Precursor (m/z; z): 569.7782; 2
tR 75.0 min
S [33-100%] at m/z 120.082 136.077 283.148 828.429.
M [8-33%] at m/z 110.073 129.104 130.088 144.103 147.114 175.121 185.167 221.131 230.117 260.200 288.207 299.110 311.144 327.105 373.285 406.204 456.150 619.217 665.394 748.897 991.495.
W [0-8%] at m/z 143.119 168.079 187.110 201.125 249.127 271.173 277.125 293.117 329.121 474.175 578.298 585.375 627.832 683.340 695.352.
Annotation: 147.114 = y1, 260.200 = y2, 373.285 = y3, 665.394 = y5, 828.429 = y6, 991.495 = y7, 311.144 = b2, 474.175 = b3, 129.104 = y1-H2O, 130.088 = y1-NH3, 406.204 = y6-NH3(2+), 283.148 = a2, 293.117 = int(YE), 299.110 = int(YM(+31.99)-CO), 327.105 = int(YM(+31.99)), 456.150 = int(M(+31.99)YE), 619.217 = int(YM(+31.99)YE), 120.082 = imm F, 136.077 = imm Y
Possible peptides:
#1 FYM(+31.99)YEILK 45%
#2 FYM(+31.99)YELLK 45%
Leucine and isoleucine cannot be told apart here.
Measured neutral mass: 1137.542 Da

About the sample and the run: Material from Sus scrofa was analysed. Protein digestion was performed with trypsin. The instrument was Orbitrap Fusion.